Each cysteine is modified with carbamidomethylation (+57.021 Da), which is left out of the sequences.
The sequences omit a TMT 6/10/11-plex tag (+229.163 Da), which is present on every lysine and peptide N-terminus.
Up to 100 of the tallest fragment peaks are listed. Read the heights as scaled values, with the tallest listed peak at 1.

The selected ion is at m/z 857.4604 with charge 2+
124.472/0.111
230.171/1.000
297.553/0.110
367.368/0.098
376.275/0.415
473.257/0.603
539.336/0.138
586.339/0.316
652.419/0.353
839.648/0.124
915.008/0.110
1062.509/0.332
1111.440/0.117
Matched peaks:
m/z 230.171: intact tag
m/z 376.275: y(1)
m/z 473.257: b(2)
m/z 539.336: y(2)
m/z 586.339: b(3)
m/z 652.419: y(3)
m/z 1062.509: b(7)
Best match: QDLMETDLYK (prob. 99%)
Modified residues: only the fixed ones
Formula: C70[13C]8H126N14[15N]2O24S
Calculated monoisotopic mass: 1712.9061 Da
Share of listed intensity explained: 83%
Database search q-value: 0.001
Neutral mass: 1712.906 Da
Residues the ladder does not order: Q1-D2, M4-D7

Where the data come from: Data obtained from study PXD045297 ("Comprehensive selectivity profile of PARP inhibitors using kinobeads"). Source organism: Homo sapiens. Sample conditions: material: lysate mix of HEK293, K-562, HepG2 cells and placenta; method: kinobeads pull-down, TMT labelled. The peptides result from digestion with trypsin.